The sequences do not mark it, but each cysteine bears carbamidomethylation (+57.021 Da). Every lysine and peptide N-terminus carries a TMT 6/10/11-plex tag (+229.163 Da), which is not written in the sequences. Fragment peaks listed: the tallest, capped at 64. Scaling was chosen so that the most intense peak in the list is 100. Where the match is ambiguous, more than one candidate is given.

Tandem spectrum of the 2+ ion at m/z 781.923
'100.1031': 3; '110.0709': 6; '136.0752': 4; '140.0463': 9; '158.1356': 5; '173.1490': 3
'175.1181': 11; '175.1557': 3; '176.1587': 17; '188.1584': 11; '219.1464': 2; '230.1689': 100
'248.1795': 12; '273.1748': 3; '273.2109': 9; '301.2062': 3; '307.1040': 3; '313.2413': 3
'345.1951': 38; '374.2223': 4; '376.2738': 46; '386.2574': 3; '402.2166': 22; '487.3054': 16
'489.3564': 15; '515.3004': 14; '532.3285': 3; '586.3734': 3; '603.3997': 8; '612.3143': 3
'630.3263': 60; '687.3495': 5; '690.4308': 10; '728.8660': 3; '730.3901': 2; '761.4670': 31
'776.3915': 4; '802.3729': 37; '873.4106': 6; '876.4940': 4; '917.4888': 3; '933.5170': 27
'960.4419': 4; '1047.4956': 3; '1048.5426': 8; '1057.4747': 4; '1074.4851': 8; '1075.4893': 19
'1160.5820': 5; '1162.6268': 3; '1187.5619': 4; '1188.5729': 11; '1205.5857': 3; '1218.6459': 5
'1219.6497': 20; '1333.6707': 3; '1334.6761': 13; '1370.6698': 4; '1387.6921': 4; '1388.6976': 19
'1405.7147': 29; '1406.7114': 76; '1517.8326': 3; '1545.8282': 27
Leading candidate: DGIDGDASNLK
Confidence: 0.99
PTMs: only the fixed ones | Chemical formula: C60[13C]8H113N15[15N]2O24 | Backbone bonds with an ion: 10 of 10 | Source protein: Dystroglycan 1 (NEMVEDRAFT_v1g244701, A7SEJ5) | Position in protein: 793-803 | Protein's organism: Nematostella vectensis | Order not shown by the fragments: none
Ion assignments:
y_1	376.2738
y_2	489.3564
y_3	603.3997
y_4	690.4308
y_5	761.4670
y_6	876.4940
y_7	933.5170
y_8	1048.5426
y_10	1218.6459
b_1	345.1951
b_2	402.2166
b_3	515.3004
b_4	630.3263
b_5	687.3495
b_6	802.3729
b_7	873.4106
b_8	960.4419
b_9	1074.4851
b_10	1187.5619
y_3-NH3	586.3734
b_4-H2O	612.3143
a_2	374.2223
a_3	487.3054
tag ion	230.1689

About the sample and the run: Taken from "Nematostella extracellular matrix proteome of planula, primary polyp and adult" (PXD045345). In terms of species, the sample is from Nematostella vectensis. The sample: material: decellularized mesoglea (extracellular matrix). Cleaved with trypsin. Mass spectrometer: Q Exactive.